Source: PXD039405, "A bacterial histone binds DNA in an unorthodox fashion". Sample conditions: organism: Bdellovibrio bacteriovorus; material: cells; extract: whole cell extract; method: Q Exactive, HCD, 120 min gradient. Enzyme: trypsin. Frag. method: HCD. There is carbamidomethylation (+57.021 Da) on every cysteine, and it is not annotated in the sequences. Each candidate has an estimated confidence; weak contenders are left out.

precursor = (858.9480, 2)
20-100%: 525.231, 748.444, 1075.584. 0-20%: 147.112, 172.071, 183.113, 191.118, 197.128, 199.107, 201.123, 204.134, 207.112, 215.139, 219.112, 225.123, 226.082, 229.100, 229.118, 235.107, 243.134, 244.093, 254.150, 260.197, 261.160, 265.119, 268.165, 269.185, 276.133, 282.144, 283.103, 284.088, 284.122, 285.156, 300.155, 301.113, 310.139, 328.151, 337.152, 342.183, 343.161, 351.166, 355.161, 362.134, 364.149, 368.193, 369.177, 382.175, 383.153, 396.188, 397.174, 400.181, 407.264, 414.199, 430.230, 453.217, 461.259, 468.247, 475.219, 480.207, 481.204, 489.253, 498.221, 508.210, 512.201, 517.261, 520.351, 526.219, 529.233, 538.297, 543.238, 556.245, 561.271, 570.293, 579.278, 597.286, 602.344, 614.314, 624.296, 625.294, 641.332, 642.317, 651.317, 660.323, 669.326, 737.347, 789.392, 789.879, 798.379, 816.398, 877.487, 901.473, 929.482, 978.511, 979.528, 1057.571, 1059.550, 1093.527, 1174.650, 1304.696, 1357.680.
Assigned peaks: y9 1075.584 | y6 748.444 | b5-H2O 525.231 | GNE internal 301.113 | y10 1174.650 | b5-NH3 526.219 | a2 215.139 | PTEPMI internal 669.326 | GN internal 172.071 | b5 543.238 | y3 407.264 | PMIF internal 489.253 | PTEPM internal 556.245 | b4-H2O 396.188 | PMI internal 342.183 | NE internal 244.093 | VP internal 197.128 | b4-NH3 397.174 | b4 414.199 | PTE internal 328.151 | b6 642.317 | b2-H2O 225.123 | EV-CO internal 201.123 | y9-H2O 1057.571 | y1 147.112 | y9 2+ 538.297 | y4 520.351 | EV internal 229.118 | y7 877.487 | PM internal 229.100 | PTE-H2O internal 310.139 | NEV internal 343.161 | LGN internal 285.156 | GNEV internal 400.181 | b2 243.134 | a6 614.314 | NE-H2O internal 226.082 | GNE-H2O internal 283.103 | b6-H2O 624.296 | y2 260.197 | b3-H2O 282.144 | IF internal 261.160 | PT internal 199.107 | b3 300.155
Proposed peptides:
* ELGNEVPTEPMIFLK (confidence 99%)
Modifications: none; Formula: C78H125N17O24S; Mass error: +0.6 ppm; Intensity explained: 65%; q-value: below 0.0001; Protein: Fumarylacetoacetase-like C-terminal domain-containing protein (B9G79_12510, A0A1Z3NA27); Protein's organism: Bdellovibrio bacteriovorus; Precursor neutral mass: 1715.881 Da